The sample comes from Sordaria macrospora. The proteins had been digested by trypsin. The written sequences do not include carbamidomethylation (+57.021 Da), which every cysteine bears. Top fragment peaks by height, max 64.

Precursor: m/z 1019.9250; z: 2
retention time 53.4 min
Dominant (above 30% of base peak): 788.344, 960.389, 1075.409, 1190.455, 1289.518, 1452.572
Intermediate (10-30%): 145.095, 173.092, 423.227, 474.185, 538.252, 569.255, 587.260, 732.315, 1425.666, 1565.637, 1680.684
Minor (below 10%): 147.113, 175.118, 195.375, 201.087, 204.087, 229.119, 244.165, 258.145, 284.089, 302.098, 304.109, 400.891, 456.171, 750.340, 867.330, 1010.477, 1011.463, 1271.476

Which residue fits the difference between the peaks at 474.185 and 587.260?
The residue matching the gap of 113.075 is leucine or isoleucine (L/I), residue mass 113.084.

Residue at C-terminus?
K, lysine.

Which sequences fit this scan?
TAEGDLYVDDGDSYDFEK (confidence 99%)

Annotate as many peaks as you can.
* 145.095 = a2
* 147.113 = y1
* 173.092 = b2
* 201.087 = AE internal
* 229.119 = DL internal
* 258.145 = y2-H2O
* 284.089 = EGD-H2O internal
* 302.098 = EGD internal
* 423.227 = y3
* 456.171 = b5-H2O
* 474.185 = b5
* 538.252 = y4
* 569.255 = b6-H2O
* 587.260 = b6
* 732.315 = b7-H2O
* 750.340 = b7
* 788.344 = y6
* 960.389 = y8
* 1075.409 = y9
* 1190.455 = y10
* 1289.518 = y11
* 1452.572 = y12
* 1565.637 = y13
* 1680.684 = y14

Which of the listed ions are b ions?
b2, b5, b6 and b7.

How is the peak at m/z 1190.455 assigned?
Assignment for m/z 1190.455: y10, i.e. the last 10 residues (DDGDSYDFEK), charge 1+.

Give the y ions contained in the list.
y1, y3, y4, y6, y8, y9, y10, y11, y12, y13 and y14.

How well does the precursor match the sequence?
The expected m/z is 1019.9236, making the error +1.3 ppm.